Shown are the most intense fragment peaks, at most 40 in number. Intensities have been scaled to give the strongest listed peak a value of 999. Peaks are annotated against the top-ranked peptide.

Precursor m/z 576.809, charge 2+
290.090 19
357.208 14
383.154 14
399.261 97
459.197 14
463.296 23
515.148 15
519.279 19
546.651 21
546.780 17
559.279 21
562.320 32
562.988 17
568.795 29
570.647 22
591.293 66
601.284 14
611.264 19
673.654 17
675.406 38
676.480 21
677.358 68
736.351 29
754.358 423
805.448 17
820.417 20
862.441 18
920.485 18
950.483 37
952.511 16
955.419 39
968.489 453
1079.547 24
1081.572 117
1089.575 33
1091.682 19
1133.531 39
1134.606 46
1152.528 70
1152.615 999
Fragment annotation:
m/z 591.293: y5
m/z 754.358: y6
m/z 968.489: y7
m/z 1081.572: y8
m/z 399.261: b3
m/z 562.320: b4
m/z 675.406: b5
m/z 736.351: y6-H2O
m/z 950.483: y7-H2O
m/z 1152.615: prec
Match: ALK[hydroxyisobutyryl]YLEDSK
Conf.: 90%
Also possible: none found
PTMs: hydroxyisobutyrylation on K3
Chemical formula: C52H85N11O18
Theoretical neutral mass: 1151.6074 Da
Bonds covered: 5 of 8
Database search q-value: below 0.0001
From protein: Trehalase (Treh, Q9JLT2)
Residues: 432-440
Measured neutral mass: 1151.603 Da
Residues the ladder does not order: E6-K9

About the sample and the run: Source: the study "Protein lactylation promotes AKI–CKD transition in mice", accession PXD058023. Sample from Mus musculus. Recorded for this sample: material: kidney. Peptides were generated by digestion with trypsin. Instrument for these spectra: timsTOF Pro. Peaks come from MaxQuant's processed lists, in which most multiply charged fragments are given as 1+.